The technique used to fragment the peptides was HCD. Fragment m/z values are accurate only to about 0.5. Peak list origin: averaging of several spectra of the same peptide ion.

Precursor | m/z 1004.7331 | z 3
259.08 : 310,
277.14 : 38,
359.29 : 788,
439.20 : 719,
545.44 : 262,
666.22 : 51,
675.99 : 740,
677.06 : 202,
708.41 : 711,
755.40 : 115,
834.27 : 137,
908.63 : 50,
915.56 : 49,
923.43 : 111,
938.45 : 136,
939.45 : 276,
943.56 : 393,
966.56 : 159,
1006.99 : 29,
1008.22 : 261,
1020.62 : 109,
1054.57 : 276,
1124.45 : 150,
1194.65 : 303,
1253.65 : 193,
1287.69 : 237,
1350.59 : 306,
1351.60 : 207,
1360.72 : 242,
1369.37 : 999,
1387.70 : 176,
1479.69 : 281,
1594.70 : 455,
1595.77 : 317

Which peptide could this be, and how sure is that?
M(ox)QYGEEEDEYKDEPEADDDYADLAR, 0.99

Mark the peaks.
[(259.08, "b2-17"), (359.29, "y3"), (439.20, "b3"), (545.44, "y5"), (675.99, "y12^2+"), (708.41, "y6"), (938.45, "y8"), (943.56, "y16^2+"), (1008.22, "y17^2+"), (1124.45, "y10"), (1194.65, "y20^2+"), (1253.65, "y11"), (1287.69, "y22^2+"), (1350.59, "y12"), (1351.60, "y12 isotope"), (1369.37, "y23^2+"), (1479.69, "y13"), (1594.70, "y14"), (1595.77, "y14 isotope")]

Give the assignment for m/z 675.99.
It is y12^2+ at m/z 675.99: the last 12 residues (PEADDDYADLAR), charge 2+.